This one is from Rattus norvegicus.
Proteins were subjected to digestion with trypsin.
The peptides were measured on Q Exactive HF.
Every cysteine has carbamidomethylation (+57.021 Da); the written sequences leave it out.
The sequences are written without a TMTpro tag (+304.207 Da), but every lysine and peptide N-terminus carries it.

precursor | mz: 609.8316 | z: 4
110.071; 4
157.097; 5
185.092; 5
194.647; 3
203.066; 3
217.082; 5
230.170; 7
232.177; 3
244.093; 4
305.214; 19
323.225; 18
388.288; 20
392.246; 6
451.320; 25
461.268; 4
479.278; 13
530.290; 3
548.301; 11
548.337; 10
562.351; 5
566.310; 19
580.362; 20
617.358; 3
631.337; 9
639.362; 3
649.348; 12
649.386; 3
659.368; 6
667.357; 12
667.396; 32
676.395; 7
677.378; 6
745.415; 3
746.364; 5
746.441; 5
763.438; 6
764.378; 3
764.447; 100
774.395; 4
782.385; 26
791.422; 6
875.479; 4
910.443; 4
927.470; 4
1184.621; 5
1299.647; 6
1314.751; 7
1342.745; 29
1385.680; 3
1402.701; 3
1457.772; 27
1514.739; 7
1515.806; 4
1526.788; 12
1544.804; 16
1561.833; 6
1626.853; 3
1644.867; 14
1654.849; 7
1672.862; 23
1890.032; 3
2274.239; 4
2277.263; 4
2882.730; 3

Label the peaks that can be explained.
{"int PS-CO": 157.097, "int PS": 185.092, "int DS": 203.066, "int TD": 217.082, "int DQ": 244.093, "intact tag": 305.214, "b1": 392.246, "y1": 451.320, "b2-H2O": 461.268, "b2": 479.278, "b3-H2O": 548.301, "int KD": 548.337, "y2-H2O": 562.351, "b3": 566.310, "y2": 580.362, "a4": 639.362, "b4-H2O": 649.348, "y3-H2O": 649.386, "b4": 667.357, "y3": 667.396, "int DQK": 676.395, "y4-H2O": 746.441, "b5-H2O": 764.378, "y4": 764.447, "b5": 782.385, "int DQKD": 791.422, "y5-NH3": 875.479, "b6": 910.443, "a7": 1314.751, "b7": 1342.745, "b8": 1457.772, "b9-H2O": 1526.788, "b9": 1544.804, "a10": 1644.867, "b10-H2O": 1654.849, "b10": 1672.862}

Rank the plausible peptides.
SSSTDQKDSQPSEK
Estimated confidence: high, 99%
Lower-ranked matches: none close